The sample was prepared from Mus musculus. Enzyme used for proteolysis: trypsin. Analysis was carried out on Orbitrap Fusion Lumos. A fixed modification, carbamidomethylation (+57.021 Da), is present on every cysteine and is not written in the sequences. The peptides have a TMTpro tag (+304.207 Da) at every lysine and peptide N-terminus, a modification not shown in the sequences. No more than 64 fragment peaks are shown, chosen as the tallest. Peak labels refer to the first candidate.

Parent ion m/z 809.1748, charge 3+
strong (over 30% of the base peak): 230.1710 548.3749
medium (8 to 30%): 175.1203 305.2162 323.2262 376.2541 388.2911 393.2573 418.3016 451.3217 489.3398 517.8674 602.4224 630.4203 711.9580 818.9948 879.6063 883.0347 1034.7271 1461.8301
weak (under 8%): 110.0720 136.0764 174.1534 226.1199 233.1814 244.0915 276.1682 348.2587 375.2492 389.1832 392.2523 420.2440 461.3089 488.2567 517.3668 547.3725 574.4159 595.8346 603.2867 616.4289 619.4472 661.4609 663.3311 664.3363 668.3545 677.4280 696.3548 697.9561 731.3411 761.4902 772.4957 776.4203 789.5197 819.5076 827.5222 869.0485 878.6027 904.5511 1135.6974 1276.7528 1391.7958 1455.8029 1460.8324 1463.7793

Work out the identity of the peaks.
136.08 (Imm-Y) | 226.12 (internal PQ) | 305.22 (whole tag) | 348.26 (a(1)+) | 376.25 (b(1)+) | 389.18 (internal PQY) | 451.32 (y(1)+) | 488.26 (internal PQYV) | 489.34 (b(2)+) | 517.87 (b(4)++) | 548.37 (y(2)+) | 602.42 (b(3)+) | 630.42 (b(6)++) | 661.46 (y(3)+) | 711.96 (b(7)++) | 731.34 (internal PQYVDQ) | 761.49 (b(8)++) | 772.50 (y(4)-NH3+) | 789.52 (y(4)+) | 883.03 (b(10)++) | 904.55 (y(5)+) | 1034.73 (b(4)+) | 1391.80 (y(9)+)

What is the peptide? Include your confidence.
- AIIKPQYVDQIPK (confidence 99%)

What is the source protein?
ATP-binding cassette sub-family E member 1 (Abce1, P61222), residues 166 to 178.